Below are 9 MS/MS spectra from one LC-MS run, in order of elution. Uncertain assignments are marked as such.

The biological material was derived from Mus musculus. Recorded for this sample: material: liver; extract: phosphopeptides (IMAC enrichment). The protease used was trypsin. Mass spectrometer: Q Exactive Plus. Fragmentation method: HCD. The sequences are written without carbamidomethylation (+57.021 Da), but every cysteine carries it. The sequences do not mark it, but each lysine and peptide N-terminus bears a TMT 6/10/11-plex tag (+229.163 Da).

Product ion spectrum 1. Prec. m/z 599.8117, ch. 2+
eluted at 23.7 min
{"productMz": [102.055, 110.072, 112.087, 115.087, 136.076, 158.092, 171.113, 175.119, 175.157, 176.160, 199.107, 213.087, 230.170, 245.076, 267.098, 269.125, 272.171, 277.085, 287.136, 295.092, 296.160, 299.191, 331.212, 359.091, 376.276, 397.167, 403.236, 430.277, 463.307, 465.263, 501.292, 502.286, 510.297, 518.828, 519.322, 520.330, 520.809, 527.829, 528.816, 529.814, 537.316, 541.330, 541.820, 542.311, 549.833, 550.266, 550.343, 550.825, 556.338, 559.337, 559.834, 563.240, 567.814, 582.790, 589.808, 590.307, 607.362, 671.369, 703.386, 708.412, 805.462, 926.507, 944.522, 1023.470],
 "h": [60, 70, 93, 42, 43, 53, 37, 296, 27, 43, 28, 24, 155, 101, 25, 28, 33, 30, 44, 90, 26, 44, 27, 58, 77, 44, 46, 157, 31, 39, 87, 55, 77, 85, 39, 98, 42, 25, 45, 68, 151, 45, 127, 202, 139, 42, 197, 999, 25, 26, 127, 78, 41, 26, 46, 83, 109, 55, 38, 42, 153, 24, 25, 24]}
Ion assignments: 175.119 y1 +R, 430.277 y4 +VGV, 331.212 b1 +T, 158.092 y1-NH3, 556.338 b3-H3PO4, 671.369 b4-H3PO4, 550.825 p-H3PO4 2+, 112.087 R-NH3 immonium, 230.170 whole tag
Likeliest peptide: TRS[+79.9663]DVGVR (prob. 50%); T[+79.9663]RSDVGVR (prob. 50%)
The doubt is over which residue is modified.

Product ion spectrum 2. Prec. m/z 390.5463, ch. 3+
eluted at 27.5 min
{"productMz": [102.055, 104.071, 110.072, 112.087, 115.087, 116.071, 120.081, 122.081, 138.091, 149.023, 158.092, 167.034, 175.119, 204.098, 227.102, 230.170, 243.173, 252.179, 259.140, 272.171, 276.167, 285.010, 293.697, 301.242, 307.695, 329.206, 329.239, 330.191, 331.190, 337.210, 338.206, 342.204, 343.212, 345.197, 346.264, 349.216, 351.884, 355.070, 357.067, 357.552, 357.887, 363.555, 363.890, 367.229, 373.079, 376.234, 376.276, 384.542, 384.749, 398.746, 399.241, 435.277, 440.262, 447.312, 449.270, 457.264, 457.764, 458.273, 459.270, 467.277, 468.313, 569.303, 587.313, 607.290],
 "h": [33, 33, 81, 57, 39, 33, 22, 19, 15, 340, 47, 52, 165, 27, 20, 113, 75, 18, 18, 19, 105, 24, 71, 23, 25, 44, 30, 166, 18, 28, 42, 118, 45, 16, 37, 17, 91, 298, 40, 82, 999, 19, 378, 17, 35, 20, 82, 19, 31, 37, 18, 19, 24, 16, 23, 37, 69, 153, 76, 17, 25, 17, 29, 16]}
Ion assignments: 175.119 y1 +R, 276.167 y2 +T, 329.239 b1 +V, 243.173 b2 2+ +R, 307.695 b3 2+ +E, 158.092 y1-NH3, 259.140 y2-NH3, 458.273 y4-H3PO4, 587.313 y5-H3PO4, 468.313 b2-NH3, 342.204 b4-H3PO4 2+, 398.746 b5-H3PO4 2+, 449.270 b6-H3PO4 2+, 301.242 a1, 357.887 p-H3PO4 3+, 384.542 p-H2O 3+, 102.055 E immonium, 112.087 R-NH3 immonium, 230.170 whole tag
Likeliest peptide: VRES[+79.9663]ITR (prob. 90%)
Molecular formula: C43[13C]4H86N14[15N]O17P

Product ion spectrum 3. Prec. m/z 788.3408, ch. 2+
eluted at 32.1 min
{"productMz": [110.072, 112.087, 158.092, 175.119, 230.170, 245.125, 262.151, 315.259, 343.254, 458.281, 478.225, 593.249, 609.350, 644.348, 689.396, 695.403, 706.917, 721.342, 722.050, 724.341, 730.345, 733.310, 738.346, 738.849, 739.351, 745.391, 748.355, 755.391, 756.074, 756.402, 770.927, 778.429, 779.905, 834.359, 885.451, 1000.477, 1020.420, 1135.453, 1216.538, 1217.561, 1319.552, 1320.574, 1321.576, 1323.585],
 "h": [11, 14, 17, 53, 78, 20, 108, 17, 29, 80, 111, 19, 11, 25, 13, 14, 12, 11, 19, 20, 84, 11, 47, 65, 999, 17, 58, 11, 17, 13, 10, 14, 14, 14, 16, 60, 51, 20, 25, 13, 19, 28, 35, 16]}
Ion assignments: 175.119 y1 +R, 262.151 y2 +S, 478.225 y4 +SE, 593.249 y5 +D, 343.254 b1 +L, 458.281 b2 +D, 644.348 b4 +GE, 745.391 b5 +T, 158.092 y1-NH3, 245.125 y2-NH3, 733.310 y7-H3PO4, 834.359 y8-H3PO4, 1020.420 y10-H3PO4, 1135.453 y11-H3PO4, 885.451 b7-H3PO4, 1000.477 b8-H3PO4, 315.259 a1, 739.351 p-H3PO4 2+, 112.087 R-NH3 immonium, 230.170 whole tag
Likeliest peptide: LDGETAS[+79.9663]DSESR (prob. 98%)
Molecular formula: C56[13C]4H100N16[15N]O30P; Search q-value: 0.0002

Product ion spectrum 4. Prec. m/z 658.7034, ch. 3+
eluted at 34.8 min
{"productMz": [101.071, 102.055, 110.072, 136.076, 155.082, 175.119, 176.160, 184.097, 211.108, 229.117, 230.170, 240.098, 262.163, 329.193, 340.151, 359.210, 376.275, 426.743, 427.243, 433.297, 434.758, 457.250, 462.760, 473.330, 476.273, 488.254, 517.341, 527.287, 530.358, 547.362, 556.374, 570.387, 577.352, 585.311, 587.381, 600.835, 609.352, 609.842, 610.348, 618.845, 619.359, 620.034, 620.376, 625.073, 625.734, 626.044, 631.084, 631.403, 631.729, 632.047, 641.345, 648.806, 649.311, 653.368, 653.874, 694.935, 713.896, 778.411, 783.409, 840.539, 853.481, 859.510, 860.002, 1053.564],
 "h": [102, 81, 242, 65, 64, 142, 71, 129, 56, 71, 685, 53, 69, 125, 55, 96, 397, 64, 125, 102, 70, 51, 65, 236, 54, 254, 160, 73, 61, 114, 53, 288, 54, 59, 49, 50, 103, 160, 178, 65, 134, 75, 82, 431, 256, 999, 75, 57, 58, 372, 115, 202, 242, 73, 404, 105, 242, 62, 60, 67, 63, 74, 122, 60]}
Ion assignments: 376.275 y1 +K, 473.330 y2 +P, 570.387 y3 +P, 359.210 b1 +E, 488.254 b2 +E, 585.311 b3 +P, 783.409 b5 +PT, 619.359 b7 2+ +PK, 547.362 y6-H3PO4 2+, 694.935 y9-H3PO4 2+, 610.348 b7-H2O 2+, 653.874 b8-H3PO4 2+, 626.044 p-H3PO4 3+, 102.055 E immonium, 230.170 whole tag
Likeliest peptide: EEPPTPKS[+79.9663]PPK (prob. 99%)
Molecular formula: C78[13C]12H148N16[15N]3O27P; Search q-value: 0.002

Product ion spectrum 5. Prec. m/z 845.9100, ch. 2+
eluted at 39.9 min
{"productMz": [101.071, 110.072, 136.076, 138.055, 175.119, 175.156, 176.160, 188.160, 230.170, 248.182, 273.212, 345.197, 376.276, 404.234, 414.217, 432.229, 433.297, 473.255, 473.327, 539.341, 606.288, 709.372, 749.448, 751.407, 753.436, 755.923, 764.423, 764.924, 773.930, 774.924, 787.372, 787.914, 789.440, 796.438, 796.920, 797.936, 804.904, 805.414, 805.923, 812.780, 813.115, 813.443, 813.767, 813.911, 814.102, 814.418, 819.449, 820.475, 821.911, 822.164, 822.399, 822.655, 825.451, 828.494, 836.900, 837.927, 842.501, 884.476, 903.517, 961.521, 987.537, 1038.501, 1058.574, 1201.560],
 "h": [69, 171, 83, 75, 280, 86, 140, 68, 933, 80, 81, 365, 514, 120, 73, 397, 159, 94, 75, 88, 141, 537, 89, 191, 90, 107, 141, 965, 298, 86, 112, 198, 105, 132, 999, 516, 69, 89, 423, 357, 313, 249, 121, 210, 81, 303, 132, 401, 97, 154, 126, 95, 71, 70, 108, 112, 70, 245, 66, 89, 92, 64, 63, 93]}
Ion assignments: 376.276 y1 +K, 539.341 y2 +Y, 884.476 y5 +PTM[+15.9949], 345.197 b1 +D, 432.229 b2 +S, 820.475 y5-CH4SO, 414.217 b2-H2O, 709.372 b5-H3PO4, 404.234 a2, 796.920 p-H3PO4 2+, 813.911 p-CH4SO 2+, 836.900 p-H2O 2+, 136.076 Y immonium, 230.170 whole tag, 814.418 p-CH4SO 2+ M+1
Likeliest peptide: DSPPT[+79.9663]PTM[+15.9949]YK (prob. 95%)
Molecular formula: C66[13C]8H118N13[15N]2O25PS

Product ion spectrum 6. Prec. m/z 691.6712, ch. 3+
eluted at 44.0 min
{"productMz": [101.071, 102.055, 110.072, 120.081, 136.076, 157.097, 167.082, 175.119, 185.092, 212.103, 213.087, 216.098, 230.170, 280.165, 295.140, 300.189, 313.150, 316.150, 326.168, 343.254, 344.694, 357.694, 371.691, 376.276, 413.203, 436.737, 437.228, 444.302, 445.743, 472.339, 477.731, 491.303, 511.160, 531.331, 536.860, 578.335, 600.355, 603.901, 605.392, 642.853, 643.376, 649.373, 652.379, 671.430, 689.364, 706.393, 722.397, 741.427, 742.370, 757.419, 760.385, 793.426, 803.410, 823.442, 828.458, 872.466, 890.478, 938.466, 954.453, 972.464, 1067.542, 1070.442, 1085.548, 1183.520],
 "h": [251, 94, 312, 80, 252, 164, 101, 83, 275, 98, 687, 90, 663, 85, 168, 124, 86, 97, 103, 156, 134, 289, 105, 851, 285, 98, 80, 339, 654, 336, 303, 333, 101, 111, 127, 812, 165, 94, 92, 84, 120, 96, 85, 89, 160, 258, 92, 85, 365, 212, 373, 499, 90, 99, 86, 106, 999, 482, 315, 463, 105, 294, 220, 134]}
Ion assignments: 376.276 y1 +K, 491.303 y2 +D, 578.335 y3 +S, 706.393 y4 +Q, 793.426 y5 +S, 890.478 y6 +P, 445.743 y6 2+, 343.254 b1 +L, 444.302 b2 +T, 531.331 b3 +S, 1070.442 b7, 1183.520 b8 +L, 689.364 y4-NH3, 344.694 y4-H2O 2+, 872.466 y6-H2O, 436.737 y6-H2O 2+, 437.228 y6-NH3 2+, 600.355 b4-H3PO4, 760.385 b5-H3PO4, 972.464 b7-H3PO4, 1085.548 b8-H3PO4, 157.097 int(PS-CO), 167.082 int(PS-H2O), 185.092 int(PS), 213.087 int(PD), 216.098 int(SQ), 295.140 int(PSQ-H2O), 313.150 int(PSQ), 326.168 int(PDL), 413.203 int(DLPS), 101.071 Q immonium, 230.170 whole tag
Likeliest peptide: LTSS[+79.9663]CPDLPSQSDK (prob. 95%)
Molecular formula: C78[13C]8H144N19[15N]2O33PS; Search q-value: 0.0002

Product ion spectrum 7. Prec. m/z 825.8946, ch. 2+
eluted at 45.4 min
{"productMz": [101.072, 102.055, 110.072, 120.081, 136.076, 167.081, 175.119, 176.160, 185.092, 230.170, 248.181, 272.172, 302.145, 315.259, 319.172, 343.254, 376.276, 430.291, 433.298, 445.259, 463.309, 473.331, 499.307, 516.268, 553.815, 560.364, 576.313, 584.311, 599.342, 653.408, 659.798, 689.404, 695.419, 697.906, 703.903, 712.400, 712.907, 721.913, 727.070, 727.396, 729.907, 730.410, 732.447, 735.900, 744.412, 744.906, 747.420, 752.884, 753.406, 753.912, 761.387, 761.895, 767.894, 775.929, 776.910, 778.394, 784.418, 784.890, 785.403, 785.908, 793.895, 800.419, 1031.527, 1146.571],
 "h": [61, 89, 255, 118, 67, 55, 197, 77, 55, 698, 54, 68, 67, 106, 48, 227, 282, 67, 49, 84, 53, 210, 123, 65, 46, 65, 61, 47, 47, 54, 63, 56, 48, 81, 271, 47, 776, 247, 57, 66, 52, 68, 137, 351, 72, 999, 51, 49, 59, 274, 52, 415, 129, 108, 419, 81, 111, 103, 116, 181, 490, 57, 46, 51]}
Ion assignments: 175.119 y1 +R, 319.172 y3 +SG, 576.313 y6 +SGL, 689.404 y7 +I, 343.254 b1 +L, 430.291 b2 +S, 302.145 y3-NH3, 499.307 b3-H3PO4, 315.259 a1, 776.910 p-H3PO4 2+, 793.895 p-CH4SO 2+, 230.170 whole tag
Likeliest peptide: LSS[+79.9663]M[+15.9949]AM[+15.9949]ISGLSGR (prob. 85%); none of these (prob. 15%)
Molecular formula: C61[13C]4H117N17[15N]O25PS2; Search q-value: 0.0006

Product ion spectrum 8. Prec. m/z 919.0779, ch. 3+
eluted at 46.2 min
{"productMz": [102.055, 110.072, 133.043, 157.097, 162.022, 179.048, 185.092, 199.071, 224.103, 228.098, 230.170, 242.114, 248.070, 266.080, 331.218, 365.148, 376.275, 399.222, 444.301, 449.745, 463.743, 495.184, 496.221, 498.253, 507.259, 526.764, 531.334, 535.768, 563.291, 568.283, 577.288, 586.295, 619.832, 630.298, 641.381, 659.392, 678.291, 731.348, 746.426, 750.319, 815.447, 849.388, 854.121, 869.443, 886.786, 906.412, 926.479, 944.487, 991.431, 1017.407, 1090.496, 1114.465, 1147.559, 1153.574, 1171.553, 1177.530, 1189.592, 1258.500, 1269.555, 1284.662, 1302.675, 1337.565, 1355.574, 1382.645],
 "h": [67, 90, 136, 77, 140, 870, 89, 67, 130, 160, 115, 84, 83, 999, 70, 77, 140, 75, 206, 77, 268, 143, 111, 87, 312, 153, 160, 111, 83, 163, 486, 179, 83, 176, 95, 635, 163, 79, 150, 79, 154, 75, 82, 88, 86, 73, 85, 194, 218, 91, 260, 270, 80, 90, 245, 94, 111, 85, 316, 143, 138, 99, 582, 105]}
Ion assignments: 179.048 y1 +C, 266.080 y2 +S, 365.148 y3 +V, 1017.407 y9, 1114.465 y10 +P, 1355.574 y13 +PSG, 678.291 y13 2+, 331.218 b1 +T, 444.301 b2 +L, 531.334 b3 +S, 659.392 b4 +Q, 746.426 b5 +S, 248.070 y2-H2O, 1337.565 y13-H2O, 641.381 b4-H2O, 815.447 b6-H3PO4, 944.487 b7-H3PO4, 1189.592 b10-H3PO4, 1269.555 b10-H2O, 1302.675 b11-H3PO4, 1382.645 b11-H2O, 157.097 int(PS-CO), 185.092 int(PS), 224.103 int(PSG-H2O), 242.114 int(PSG), 399.222 int(TLPS), 102.055 E immonium, 110.072 H immonium, 133.043 C(cam) immonium, 230.170 whole tag
Likeliest peptide: TLSQSS[+79.9663]ESGTLPSGPPGHTMEVSC (prob. 80%); TLSQSSES[+79.9663]GTLPSGPPGHTMEVSC (prob. 15%)
The doubt is over which residue is modified.

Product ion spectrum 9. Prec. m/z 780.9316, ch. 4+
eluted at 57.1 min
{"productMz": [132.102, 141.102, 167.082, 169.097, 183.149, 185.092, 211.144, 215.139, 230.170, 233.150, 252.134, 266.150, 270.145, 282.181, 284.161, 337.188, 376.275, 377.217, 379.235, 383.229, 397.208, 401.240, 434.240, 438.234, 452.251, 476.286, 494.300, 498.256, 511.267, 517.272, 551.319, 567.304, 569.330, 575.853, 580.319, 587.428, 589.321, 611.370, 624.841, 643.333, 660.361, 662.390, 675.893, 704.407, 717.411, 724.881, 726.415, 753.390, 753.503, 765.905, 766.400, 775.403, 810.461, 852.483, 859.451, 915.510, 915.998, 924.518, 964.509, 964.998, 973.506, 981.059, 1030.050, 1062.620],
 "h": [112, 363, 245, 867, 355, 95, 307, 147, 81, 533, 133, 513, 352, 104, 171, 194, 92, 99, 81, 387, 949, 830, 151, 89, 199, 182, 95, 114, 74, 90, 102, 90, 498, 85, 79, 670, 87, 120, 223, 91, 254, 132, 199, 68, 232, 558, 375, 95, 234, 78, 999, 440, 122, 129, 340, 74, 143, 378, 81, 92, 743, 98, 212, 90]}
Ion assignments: 132.102 y1 +L, 233.150 y2 +T, 401.240 y4 +PA, 569.330 y6 +PA, 852.483 y9 +PSV, 1062.620 y11 +PL, 587.428 b1 +K, 589.321 b6 2+, 624.841 b7 2+ +A, 660.361 b8 2+ +A, 724.881 b9 2+ +E, 775.403 b10 2+ +T, 859.451 b12 2+ +PA, 915.998 b13 2+ +L, 973.506 b14 2+ +D, 1030.050 b15 2+ +L, 215.139 y2-H2O, 383.229 y4-H2O, 551.319 y6-H2O, 753.503 b3-H3PO4, 580.319 b6-H2O 2+, 575.853 b7-H3PO4 2+, 611.370 b8-H3PO4 2+, 675.893 b9-H3PO4 2+, 726.415 b10-H3PO4 2+, 766.400 b10-H2O 2+, 810.461 b12-H3PO4 2+, 924.518 b14-H3PO4 2+, 964.509 b14-H2O 2+, 964.998 b14-NH3 2+, 981.059 b15-H3PO4 2+, 141.102 int(PA-CO), 167.082 int(PS-H2O), 169.097 int(PA), 183.149 int(LP-CO), 185.092 int(PS), 211.144 int(LP), 252.134 int(TPA-H2O), 266.150 int(PAP), 270.145 int(TPA), 282.181 int(PAL), 284.161 int(PSV), 337.188 int(PAPA), 397.208 int(PALD), 438.234 int(PAPAT), 452.251 int(PSVPA), 494.300 int(PLPSV), 230.170 whole tag
Likeliest peptide: KPS[+79.9663]PTQAAETPALDLPLPSVPAPATL (prob. 95%)
Molecular formula: C133[13C]8H233N30[15N]2O44P; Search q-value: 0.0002